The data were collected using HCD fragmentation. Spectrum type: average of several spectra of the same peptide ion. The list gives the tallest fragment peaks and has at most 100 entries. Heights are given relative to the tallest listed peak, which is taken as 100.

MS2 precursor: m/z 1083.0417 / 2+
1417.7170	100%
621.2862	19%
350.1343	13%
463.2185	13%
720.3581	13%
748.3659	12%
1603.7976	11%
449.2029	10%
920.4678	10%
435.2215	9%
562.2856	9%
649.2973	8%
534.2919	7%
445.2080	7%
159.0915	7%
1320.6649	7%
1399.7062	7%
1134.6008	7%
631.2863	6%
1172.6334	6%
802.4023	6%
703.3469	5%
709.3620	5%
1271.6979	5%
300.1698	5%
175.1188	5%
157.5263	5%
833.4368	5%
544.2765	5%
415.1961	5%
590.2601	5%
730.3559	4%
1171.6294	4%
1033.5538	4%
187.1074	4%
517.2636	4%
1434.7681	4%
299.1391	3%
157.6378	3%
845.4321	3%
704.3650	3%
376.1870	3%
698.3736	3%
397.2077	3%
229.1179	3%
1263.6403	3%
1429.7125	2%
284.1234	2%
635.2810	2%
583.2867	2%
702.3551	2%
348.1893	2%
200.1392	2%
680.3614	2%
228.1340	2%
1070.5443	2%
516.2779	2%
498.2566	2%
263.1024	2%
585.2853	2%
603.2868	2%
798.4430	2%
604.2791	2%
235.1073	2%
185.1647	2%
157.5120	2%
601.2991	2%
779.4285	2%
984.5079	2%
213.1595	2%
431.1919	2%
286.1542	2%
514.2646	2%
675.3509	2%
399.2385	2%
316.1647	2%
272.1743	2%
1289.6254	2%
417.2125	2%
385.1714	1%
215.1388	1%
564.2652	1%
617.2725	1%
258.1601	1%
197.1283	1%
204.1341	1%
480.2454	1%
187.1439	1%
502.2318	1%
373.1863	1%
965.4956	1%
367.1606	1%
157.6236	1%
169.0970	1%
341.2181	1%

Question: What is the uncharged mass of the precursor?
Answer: The calculation (m/z − 1.00728) × 2 returns 2164.069 Da.

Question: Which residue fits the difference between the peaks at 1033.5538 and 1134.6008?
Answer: Here the gap is 101.0470, a match for threonine (T) with its residue mass of 101.0477.

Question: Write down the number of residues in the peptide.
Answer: 21 residues in total.

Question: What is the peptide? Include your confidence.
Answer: {"VSFDLWPGETLSLVGESGSGK": "very high"}

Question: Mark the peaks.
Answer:
- y2, 204.1341
- y4, 348.1893
- y5, 435.2215
- y6, 564.2652
- y7, 621.2862
- y8, 720.3581
- y9, 833.4368
- y10, 920.4678
- y11, 1033.5538
- y12, 1134.6008
- y13, 1263.6403
- y14, 1320.6649
- y15, 1417.7170
- y15²⁺, 709.3620
- y16, 1603.7976
- y16²⁺, 802.4023
- b2, 187.1074
- b4, 449.2029
- b5, 562.2856
- b6, 748.3659
- y5-H2O, 417.2125
- y15-H2O, 1399.7062
- b2-H2O, 169.0970
- b3-H2O, 316.1647
- b4-H2O, 431.1919
- b5-H2O, 544.2765
- b6-H2O, 730.3559
- a5, 534.2919
- int LV-CO, 185.1647
- int TL-CO, 187.1439
- int TL-H2O, 197.1283
- int LV, 213.1595
- int TL, 215.1388
- int DL, 229.1179
- int SF, 235.1073
- int FD, 263.1024
- int LW-CO, 272.1743
- int PGE, 284.1234
- int LW, 300.1698
- int SFD, 350.1343
- int FDL, 376.1870
- int PGET, 385.1714
- int DLW, 415.1961
- int SFDL, 463.2185
- int PGETL, 498.2566
- int PGETLS, 585.2853
- imm(W), 159.0915